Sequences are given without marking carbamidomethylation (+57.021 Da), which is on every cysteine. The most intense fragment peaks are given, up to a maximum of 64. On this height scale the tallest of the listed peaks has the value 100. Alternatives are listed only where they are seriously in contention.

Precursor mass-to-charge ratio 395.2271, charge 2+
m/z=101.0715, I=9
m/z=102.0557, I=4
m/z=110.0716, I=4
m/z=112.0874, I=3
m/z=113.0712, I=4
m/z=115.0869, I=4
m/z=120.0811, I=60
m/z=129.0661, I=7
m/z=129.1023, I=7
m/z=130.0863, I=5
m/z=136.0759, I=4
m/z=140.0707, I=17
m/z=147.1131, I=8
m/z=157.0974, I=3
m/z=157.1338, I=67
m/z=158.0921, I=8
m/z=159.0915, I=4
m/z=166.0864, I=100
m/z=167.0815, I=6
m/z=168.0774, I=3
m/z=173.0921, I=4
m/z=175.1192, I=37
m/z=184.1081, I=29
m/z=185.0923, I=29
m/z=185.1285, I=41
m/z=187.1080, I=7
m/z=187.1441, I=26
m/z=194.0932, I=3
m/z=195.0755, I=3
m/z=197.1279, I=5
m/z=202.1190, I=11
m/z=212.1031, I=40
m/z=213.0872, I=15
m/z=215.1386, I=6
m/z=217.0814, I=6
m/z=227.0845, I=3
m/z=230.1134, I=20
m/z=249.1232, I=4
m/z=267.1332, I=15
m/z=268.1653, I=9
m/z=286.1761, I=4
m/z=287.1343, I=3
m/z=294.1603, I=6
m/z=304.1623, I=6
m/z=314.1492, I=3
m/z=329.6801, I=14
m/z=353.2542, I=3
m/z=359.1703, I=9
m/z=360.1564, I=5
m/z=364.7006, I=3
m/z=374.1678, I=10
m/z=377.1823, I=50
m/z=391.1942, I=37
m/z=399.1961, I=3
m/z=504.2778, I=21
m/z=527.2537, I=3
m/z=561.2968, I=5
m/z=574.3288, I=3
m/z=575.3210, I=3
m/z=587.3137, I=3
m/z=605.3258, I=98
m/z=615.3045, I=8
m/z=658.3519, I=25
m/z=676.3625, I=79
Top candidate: LATLESR
Posterior probability: 0.75
Also possible: LATLSER (confidence 0.20)
Assignments for the first candidate: 175.1192: y1 | 391.1942: y3 | 504.2778: y4 | 605.3258: y5 | 676.3625: y6 | 185.1285: b2 | 286.1761: b3 | 158.0921: y1-NH3 | 374.1678: y3-NH3 | 587.3137: y5-H2O | 294.1603: y5-H2O^2 | 658.3519: y6-H2O | 329.6801: y6-H2O^2 | 268.1653: b3-H2O | 157.1338: a2 | 173.0921: int. AT | 187.1441: int. TL-CO | 197.1279: int. TL-H2O | 215.1386: int. TL | 217.0814: int. ES | 102.0557: E immonium | 112.0874: R-NH3 immonium

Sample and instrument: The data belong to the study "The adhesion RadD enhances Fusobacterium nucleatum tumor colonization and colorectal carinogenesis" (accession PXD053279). In terms of species, the sample is from Homo sapiens. Sample details: strain: HCT116 (prey membrane proteins); material: streptavidin pull-down eluate; genotype: radD deletion F. nucleatum bait; treatment: bait: biotinylated F. nucleatum membrane proteins. Proteolysis was carried out with trypsin. Which instrument and fragmentation? Q Exactive HF and HCD.